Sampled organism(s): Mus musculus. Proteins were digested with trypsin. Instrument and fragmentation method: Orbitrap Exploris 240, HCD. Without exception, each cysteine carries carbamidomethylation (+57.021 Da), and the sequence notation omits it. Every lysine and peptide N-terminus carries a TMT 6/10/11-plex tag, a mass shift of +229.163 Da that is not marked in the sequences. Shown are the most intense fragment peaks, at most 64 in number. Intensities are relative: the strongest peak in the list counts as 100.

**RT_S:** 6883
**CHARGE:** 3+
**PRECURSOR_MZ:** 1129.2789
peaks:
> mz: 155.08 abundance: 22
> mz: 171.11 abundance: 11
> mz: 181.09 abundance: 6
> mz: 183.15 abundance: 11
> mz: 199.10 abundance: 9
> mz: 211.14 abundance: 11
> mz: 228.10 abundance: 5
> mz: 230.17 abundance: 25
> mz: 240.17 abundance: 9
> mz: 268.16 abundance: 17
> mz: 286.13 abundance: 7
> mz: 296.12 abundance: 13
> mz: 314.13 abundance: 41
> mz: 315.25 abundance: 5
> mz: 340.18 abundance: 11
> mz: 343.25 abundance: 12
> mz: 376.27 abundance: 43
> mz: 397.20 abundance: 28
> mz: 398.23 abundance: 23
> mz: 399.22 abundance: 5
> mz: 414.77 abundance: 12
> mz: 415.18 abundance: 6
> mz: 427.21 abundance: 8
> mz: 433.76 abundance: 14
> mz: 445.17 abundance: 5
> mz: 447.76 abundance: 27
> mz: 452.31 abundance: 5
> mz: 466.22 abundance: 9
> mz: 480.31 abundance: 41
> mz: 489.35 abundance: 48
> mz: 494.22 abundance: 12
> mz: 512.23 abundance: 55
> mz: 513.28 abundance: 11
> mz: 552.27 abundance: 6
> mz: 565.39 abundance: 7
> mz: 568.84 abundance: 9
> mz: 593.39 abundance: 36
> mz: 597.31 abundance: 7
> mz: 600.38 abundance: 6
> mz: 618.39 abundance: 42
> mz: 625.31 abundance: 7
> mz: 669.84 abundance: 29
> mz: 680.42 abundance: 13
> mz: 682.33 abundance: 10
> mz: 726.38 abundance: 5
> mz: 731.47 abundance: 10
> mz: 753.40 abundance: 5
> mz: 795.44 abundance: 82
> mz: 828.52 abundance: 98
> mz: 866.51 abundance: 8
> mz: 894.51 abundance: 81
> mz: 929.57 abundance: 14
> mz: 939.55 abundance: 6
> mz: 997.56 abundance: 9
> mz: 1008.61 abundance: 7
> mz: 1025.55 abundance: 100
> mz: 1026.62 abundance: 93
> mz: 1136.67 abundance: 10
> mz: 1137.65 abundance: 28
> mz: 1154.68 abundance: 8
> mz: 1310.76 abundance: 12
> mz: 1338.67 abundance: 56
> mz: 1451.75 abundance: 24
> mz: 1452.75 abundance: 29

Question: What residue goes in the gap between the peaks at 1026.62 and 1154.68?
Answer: Gap of 128.06 observed, consistent with residue mass 128.06 for glutamine (Q).

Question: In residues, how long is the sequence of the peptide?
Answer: Length: 27 residues.

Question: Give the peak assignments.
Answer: 376.27 [y1 +K], 489.35 [y2 +L], 618.39 [y3 +E], 731.47 [y4 +L], 828.52 [y5 +P], 414.77 [y5^2], 929.57 [y6 +T], 1026.62 [y7 +P], 1154.68 [y8 +Q], 1310.76 [y10 +GV], 343.25 [b1 +I], 480.31 [b2 +H], 593.39 [b3 +I], 680.42 [b4 +S], 795.44 [b5 +D], 398.23 [b5^2], 894.51 [b6 +V], 447.76 [b6^2], 1025.55 [b7 +M], 513.28 [b7^2], 1338.67 [b10 +PTD], 669.84 [b10^2], 1451.75 [b11 +L], 726.38 [b11^2], 600.38 [y3-18], 1008.61 [y7-18], 1136.67 [y8-18], 1137.65 [y8-17], 568.84 [y8-18^2], 315.25 [a1], 452.31 [a2], 565.39 [a3], 866.51 [a6], 997.56 [a7], 155.08 [int. PG], 171.11 [int. GL], 181.09 [int. PT-18], 183.15 [int. LP-28], 199.10 [int. PT], 211.14 [int. LP], 268.16 [int. LPG], 286.13 [int. DLG], 296.12 [int. PTD-18], 314.13 [int. PTD], 340.18 [int. PLE], 397.20 [int. PGLE], 415.18 [int. GLED], 427.21 [int. PTDL], 445.17 [int. MPTD], 512.23 [int. PGLED], 625.31 [int. PGLEDL], 230.17 [cleaved tag], 1452.75 [b11+i]

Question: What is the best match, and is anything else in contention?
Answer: IHISDVMPTDLPGLEDLGVQPTPLELK (confidence 0.99)